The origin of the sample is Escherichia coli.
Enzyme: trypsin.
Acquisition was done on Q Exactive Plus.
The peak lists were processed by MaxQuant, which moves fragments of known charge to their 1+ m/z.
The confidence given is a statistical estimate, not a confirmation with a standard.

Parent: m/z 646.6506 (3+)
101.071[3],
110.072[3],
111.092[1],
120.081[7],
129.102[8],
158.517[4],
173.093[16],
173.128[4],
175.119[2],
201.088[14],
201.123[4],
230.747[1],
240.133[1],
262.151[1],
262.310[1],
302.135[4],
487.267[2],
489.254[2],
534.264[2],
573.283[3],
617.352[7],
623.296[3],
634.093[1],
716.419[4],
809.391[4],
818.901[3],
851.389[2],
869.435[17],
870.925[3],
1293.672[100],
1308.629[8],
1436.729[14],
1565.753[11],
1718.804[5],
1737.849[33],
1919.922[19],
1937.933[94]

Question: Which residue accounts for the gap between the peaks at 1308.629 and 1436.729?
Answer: Between the peaks lies a gap of 128.100, matching lysine (K), for which the residue mass is 128.095.

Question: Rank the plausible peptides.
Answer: AETAEKYGDEQVKQWR (prob. 0.99)

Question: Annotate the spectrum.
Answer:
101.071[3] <Imm-Q>,
110.072[3] <?>,
111.092[1] <?>,
120.081[7] <?>,
129.102[8] <?>,
158.517[4] <?>,
173.093[16] <a2>,
173.128[4] <?>,
175.119[2] <y1>,
201.088[14] <b2>,
201.123[4] <?>,
230.747[1] <?>,
240.133[1] <?>,
262.151[1] <?>,
262.310[1] <?>,
302.135[4] <b3>,
487.267[2] <y7^2+>,
489.254[2] <y3>,
534.264[2] <?>,
573.283[3] <y9^2+>,
617.352[7] <y4>,
623.296[3] <?>,
634.093[1] <?>,
716.419[4] <y5>,
809.391[4] <?>,
818.901[3] <y13^2+>,
851.389[2] <?>,
869.435[17] <y14^2+>,
870.925[3] <?>,
1293.672[100] <?>,
1308.629[8] <y10>,
1436.729[14] <y11>,
1565.753[11] <y12>,
1718.804[5] <?>,
1737.849[33] <y14>,
1919.922[19] <?>,
1937.933[94] <prec>